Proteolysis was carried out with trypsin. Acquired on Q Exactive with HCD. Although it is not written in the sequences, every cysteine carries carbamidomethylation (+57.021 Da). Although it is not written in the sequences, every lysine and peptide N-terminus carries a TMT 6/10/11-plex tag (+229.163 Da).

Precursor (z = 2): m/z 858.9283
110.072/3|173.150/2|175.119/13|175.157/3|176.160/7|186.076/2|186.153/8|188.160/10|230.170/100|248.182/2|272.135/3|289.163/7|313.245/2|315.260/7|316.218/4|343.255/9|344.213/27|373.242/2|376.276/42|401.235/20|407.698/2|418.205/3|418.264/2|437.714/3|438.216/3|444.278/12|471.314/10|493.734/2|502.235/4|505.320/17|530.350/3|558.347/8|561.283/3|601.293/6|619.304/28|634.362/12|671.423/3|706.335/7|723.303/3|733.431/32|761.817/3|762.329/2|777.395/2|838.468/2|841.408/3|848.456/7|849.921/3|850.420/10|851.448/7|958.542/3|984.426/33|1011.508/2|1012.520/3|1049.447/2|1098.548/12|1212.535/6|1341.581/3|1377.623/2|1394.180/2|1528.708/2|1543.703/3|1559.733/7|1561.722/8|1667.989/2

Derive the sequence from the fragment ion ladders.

For the precursor at m/z 858.9283 in charge state 2+, the neutral mass is 1715.842 Da.

We read the y series from the C-terminus, starting from water plus a proton (19.018):
y1 376.276: +357.258 = K(+229.16)
y2 505.320: +129.044 = E
y3 634.362: +129.042 = E
y4 733.431: +99.069 = V
y5 848.456: +115.025 = D
y7 1098.548: +250.092 = possibly S + Y
Subtracting the last y ion from MH+: 618.30 = a gap, left open

b-ion ladder, read starting at the N-terminus, from a single proton (1.007):
b1 344.213: +343.206 = N with the terminal +229.16
b2 401.235: +57.022 = G
b(n) 619.304: +218.069 = possibly A + M(+15.99), or M + S
b(n) 706.335: +87.031 = S
b(n) 984.426: +278.091 = possibly D + Y, or F + M, or M + M(+15.99)
b(n) 1212.535: +228.109 = possibly D + L/I, or E + V, or M + P
b(n) 1341.581: +129.046 = E
(MH+ - H2O) less the final b ion: 357.26 = K(+229.16)

Across the two ladders, b 706.335 to the complement of y 848.456: 163.07 = Y

Combined: NG[218.069]SYDVEEK. These steps give only the mass of each gap.

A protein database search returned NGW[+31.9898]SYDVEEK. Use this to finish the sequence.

218.069 = W[+31.9898] (calculated 218.069)
The peptide's calculated mass is 1715.841 Da.

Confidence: 90%
Matched peaks:
  230.170 tag ion
  376.276 y1
  984.426 b6
  733.431 y4
  619.304 b3
  344.213 b1
  401.235 b2
  505.320 y2
  1098.548 y7
  634.362 y3
  850.420 precursor-NH3²⁺
  706.335 b4
  848.456 y5
  601.293 b3-H2O
  1212.535 b8
  316.218 a1
  849.921 precursor-H2O²⁺
  1341.581 b9
  373.242 a2